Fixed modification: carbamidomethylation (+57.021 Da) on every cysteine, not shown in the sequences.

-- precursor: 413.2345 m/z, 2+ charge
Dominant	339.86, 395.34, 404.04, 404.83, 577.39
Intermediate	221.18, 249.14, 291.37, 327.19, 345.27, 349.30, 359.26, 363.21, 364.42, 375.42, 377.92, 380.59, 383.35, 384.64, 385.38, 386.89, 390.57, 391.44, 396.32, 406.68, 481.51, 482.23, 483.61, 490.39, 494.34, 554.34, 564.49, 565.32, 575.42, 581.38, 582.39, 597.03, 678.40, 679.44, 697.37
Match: FPVHTPK (99%)
Formula: C40H60N10O9; Calculated monoisotopic mass: 824.4545 Da; Mass error: -0.0 ppm; Matched intensity: 40%; Precursor neutral mass: 824.454 Da; Specificity: one end was not made by the enzyme
Interpreted peaks:
mz,ion
345.27,y3
482.23,y4
581.38,y5
291.37,y5²⁺
678.40,y6
339.86,y6²⁺
554.34,a5
327.19,y3-H2O or b3-NH3
404.04,precursor-H2O²⁺

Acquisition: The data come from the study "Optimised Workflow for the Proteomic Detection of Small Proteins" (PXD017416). Species of origin: Bacillus subtilis subsp. subtilis str. 168. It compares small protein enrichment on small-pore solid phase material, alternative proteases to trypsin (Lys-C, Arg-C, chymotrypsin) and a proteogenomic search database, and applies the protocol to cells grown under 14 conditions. Conditions of this sample: strain: 168 trp+; material: cells; extract: trypsin digest; method: LTQ Orbitrap Elite, CID. Proteolytic enzyme: trypsin. These are CID spectra. Fragments were measured at unit resolution, so match them within 0.5 m/z.